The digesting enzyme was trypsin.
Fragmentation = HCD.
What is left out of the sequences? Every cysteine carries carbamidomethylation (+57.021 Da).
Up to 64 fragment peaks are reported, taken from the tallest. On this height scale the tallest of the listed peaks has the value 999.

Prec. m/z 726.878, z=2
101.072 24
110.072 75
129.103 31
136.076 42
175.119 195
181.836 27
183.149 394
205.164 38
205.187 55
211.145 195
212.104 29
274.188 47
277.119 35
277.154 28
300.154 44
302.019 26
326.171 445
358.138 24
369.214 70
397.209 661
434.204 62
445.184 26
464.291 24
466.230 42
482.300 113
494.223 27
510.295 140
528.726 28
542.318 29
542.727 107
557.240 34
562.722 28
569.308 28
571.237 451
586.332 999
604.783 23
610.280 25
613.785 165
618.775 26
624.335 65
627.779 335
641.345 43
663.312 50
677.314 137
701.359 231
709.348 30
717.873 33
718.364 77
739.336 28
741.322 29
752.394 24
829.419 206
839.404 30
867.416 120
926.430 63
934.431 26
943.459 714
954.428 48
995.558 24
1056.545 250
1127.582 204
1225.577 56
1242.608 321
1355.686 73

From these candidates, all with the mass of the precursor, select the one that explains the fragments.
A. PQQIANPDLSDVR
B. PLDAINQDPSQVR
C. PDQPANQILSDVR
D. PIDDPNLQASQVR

Answer: B
b and y ion matches: 3 for A, 17 for B, 3 for C and 7 for D.

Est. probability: 99%
Matched peaks: y1 +R (175.12) | y2 +V (274.19) | y5 +PSQ (586.33) | y6 +D (701.36) | y7 +Q (829.42) | y8 +N (943.46) | y9 +I (1056.55) | y10 +A (1127.58) | y11 +D (1242.61) | y12 +L (1355.69) | b2 +PL (211.15) | b3 +D (326.17) | b4 +A (397.21) | b5 +I (510.30) | b6 +N (624.34) | b7 +Q (752.39) | b8 +D (867.42) | y5-NH3 (569.31) | y8-NH3 (926.43) | y11-NH3 (1225.58) | a2 (183.15) | a4 (369.21) | a5 (482.30) | parent-H2O 2+ (717.87) | parent-NH3 2+ (718.36) | int(LDA) (300.15) | int(NQD) (358.14) | Q immonium (101.07)